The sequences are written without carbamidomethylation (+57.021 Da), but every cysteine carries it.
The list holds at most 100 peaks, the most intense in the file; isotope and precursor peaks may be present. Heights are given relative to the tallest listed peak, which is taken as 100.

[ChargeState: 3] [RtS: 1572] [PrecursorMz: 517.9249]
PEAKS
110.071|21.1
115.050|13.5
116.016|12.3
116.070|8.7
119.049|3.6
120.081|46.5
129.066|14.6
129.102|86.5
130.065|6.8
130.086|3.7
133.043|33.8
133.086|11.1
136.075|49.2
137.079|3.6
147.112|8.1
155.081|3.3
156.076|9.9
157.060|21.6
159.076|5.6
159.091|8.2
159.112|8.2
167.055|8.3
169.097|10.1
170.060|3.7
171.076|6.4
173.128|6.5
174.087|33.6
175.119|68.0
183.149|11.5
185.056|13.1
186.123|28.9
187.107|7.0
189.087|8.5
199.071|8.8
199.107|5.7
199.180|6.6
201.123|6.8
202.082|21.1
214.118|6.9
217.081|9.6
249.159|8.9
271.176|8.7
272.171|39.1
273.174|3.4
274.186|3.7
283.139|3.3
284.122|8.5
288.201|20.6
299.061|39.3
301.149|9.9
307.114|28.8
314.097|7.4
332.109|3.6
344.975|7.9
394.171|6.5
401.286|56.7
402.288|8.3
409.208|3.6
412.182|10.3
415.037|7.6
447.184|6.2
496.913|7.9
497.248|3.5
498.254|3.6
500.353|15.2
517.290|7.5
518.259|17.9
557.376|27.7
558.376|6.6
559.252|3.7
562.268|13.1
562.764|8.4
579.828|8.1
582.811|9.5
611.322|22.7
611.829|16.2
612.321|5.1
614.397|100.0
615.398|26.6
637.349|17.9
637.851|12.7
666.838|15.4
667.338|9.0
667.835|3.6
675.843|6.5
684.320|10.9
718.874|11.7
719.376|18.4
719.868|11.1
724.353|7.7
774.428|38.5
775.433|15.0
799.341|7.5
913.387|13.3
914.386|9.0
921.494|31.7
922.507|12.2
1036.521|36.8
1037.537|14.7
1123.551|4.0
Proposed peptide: NSEGKDFCGGVIIR
Estimated confidence: firm, 99%
PTMs: only the fixed ones
Bonds covered: 12 of 13
Protein's organism: Homo sapiens
Neutral mass: 1550.753 Da
Residues whose order the peaks leave open: N1-S2
Assigned peaks: 614.40 y6, 175.12 y1, 401.29 y3, 120.08 immonium F, 774.43 y7, 1036.52 y9, 133.04 immonium C(cam), 174.09 a2, 921.49 y8, 186.12 int GK, 557.38 y5, 615.40 y6 iso1, 611.32 y11^2+, 202.08 b2, 288.20 y2, 611.83 y11^2+ iso1, 666.84 y12-H2O^2+, 500.35 y4, 775.43 y7 iso1, 115.05 int GG, 185.06 b2-NH3, 301.15 int GKD, 217.08 int SE, 582.81 y10^2+, 667.34 y12-H2O^2+ iso1, 199.07 int SE-H2O, 271.18 y2-NH3, 189.09 int SE-CO, 402.29 y3 iso1, 314.10 b3-NH3, 214.12 int GGV, 558.38 y5 iso1, 675.84 y12^2+, 667.84 y12-H2O^2+ iso2

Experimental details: organism=Homo sapiens. MS/MS fragmentation: HCD.